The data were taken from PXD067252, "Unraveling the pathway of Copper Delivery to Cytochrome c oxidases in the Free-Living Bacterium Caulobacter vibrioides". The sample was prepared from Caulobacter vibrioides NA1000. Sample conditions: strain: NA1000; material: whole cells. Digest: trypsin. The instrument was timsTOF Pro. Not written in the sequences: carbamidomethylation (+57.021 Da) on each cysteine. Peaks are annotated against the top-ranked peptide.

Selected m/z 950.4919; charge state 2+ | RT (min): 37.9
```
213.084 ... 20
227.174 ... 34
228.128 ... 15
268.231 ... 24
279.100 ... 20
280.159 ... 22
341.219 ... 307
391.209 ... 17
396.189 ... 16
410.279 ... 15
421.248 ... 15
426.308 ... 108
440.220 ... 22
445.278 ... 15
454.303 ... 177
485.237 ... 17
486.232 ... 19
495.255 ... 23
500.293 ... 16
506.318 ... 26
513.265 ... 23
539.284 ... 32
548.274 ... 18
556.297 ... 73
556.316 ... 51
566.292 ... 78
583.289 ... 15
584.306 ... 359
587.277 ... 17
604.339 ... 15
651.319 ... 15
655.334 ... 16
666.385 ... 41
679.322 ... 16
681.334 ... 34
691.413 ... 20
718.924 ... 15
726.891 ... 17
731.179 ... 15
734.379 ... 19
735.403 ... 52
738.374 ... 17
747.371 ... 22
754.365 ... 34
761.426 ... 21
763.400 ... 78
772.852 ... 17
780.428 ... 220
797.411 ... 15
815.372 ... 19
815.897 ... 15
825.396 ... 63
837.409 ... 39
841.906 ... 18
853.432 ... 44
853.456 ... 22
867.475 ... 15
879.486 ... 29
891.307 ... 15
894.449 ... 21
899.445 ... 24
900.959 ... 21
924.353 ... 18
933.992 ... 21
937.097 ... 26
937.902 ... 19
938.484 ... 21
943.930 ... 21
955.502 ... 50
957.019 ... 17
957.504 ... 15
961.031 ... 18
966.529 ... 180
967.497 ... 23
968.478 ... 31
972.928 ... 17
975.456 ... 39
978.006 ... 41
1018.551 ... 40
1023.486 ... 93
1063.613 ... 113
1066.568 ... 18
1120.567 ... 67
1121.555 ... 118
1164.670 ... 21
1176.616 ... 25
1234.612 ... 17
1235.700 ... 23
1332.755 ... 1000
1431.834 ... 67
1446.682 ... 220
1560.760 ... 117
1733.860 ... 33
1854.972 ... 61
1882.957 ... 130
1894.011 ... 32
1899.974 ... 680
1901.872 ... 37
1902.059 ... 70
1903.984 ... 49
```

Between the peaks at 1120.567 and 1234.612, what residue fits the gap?
The two peaks differ by 114.045; this matches asparagine (N), residue mass 114.043.

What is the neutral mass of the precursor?
It comes to 1898.969 Da, via (m/z − 1.00728) × 2.

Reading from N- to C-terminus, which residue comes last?
Lysine, written K.

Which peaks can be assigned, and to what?
b2 (227.174); b3 (341.219); a4 (426.308); b4 (454.303); b6 (666.385); y6 (754.365); b7-NH3 (763.400); b7 (780.428); y7 (825.396); y15(2+) (837.409); b9-NH3 (957.504); y10 (1120.567); y11 (1234.612); y13 (1446.682); precursor (1899.974)

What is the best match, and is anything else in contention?
LLNLPDNPPTAYDETVK - almost certain, 99%

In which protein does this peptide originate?
Lipoprotein (CCNA_03168, A0A0H3CE45), residues 259 to 275.

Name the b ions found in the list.
b2, b3, b4, b6 and b7.

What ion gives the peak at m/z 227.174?
m/z 227.174 corresponds to b2, i.e. the first 2 residues (LL), charge 1+.

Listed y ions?
y6, y7, y10, y11, y13 and y15.